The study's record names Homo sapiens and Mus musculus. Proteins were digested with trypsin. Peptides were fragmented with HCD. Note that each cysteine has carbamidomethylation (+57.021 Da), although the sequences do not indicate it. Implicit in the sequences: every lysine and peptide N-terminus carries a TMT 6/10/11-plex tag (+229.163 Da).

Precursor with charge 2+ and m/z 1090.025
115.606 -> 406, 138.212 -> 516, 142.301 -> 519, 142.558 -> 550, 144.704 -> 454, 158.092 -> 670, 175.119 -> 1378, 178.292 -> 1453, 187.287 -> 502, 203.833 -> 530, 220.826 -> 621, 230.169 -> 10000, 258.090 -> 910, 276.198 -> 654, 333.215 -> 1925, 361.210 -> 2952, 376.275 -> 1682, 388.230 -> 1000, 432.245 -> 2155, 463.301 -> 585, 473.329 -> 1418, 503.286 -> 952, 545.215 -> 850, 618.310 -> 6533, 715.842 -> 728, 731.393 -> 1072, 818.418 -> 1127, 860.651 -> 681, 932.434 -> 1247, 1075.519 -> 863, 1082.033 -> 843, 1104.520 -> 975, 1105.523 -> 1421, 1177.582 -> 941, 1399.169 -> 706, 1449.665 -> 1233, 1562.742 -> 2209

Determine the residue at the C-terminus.
It is arginine (R).

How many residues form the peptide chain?
Residues: 18.

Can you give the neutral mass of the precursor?
2178.035 Da, where the mass equals 2 times (m/z − 1.00728).

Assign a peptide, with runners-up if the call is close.
MAADLSQETAPCWTGVGR, probability 99%

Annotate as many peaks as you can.
158.092 -> y1-NH3 | 175.119 -> y1 | 230.169 -> intact tag | 258.090 -> int. PC | 333.215 -> a1 | 361.210 -> b1 | 388.230 -> y4 | 432.245 -> b2 | 503.286 -> b3 | 545.215 -> int. PCWT | 618.310 -> b4 | 731.393 -> b5 | 818.418 -> b6 | 932.434 -> y8 | 1075.519 -> b8 | 1104.520 -> y10

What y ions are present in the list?
y1, y4, y8 and y10.